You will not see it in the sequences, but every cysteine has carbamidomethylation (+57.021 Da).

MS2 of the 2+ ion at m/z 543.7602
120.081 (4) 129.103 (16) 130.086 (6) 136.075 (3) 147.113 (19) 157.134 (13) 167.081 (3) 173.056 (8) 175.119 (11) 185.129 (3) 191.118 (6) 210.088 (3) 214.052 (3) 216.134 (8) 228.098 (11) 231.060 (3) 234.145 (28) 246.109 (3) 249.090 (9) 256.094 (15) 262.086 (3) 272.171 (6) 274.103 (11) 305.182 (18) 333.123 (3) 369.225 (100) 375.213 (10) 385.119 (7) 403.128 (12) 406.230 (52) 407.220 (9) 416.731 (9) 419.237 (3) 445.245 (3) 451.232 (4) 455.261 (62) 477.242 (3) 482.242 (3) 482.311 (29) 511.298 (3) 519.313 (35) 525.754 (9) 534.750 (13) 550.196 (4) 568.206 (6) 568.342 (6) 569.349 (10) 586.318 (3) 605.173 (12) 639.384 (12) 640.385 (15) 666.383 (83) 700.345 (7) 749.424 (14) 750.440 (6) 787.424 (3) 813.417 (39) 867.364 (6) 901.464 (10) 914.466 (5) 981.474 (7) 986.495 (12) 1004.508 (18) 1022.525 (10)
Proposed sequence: DGTM(+15.99)FITASK - 0.99
Chemical formula: C46H75N11O17S; Calculated monoisotopic mass: 1085.5063 Da; Precursor mass error: -0.4 ppm; Measured neutral mass: 1085.506 Da
Marked peaks:
| m/z | ion |
|---|---|
| 147.113 | y1 +K |
| 234.145 | y2 +S |
| 305.182 | y3 +A |
| 406.230 | y4 +T |
| 519.313 | y5 +I |
| 666.383 | y6 +F |
| 813.417 | y7 +M(+15.99) |
| 914.466 | y8 +T |
| 173.056 | b2 +DG |
| 274.103 | b3 +T |
| 568.206 | b5 +M(+15.99)F |
| 129.103 | y1-H2O |
| 130.086 | y1-NH3 |
| 216.134 | y2-H2O |
| 749.424 | y7-CH4SO |
| 477.242 | y9-H2O(2+) |
| 256.094 | b3-H2O |
| 403.128 | b4-H2O |
| 550.196 | b5-H2O |
| 246.109 | a3 |
| 534.750 | prec-H2O(2+) |
| 249.090 | internal-TM(+15.99) |
| 120.081 | F immonium |

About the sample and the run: The study covers Spodoptera frugiperda and Trichoplusia ni. Experimental condition: strain: High Five; material: cells; extract: tryptic peptides, high pH reversed-phase prefractionated; method: MaxQuant Andromeda peak list, HCD FTMS. The digestion used trypsin. The software merged each recognised isotope cluster into one peak at charge 1.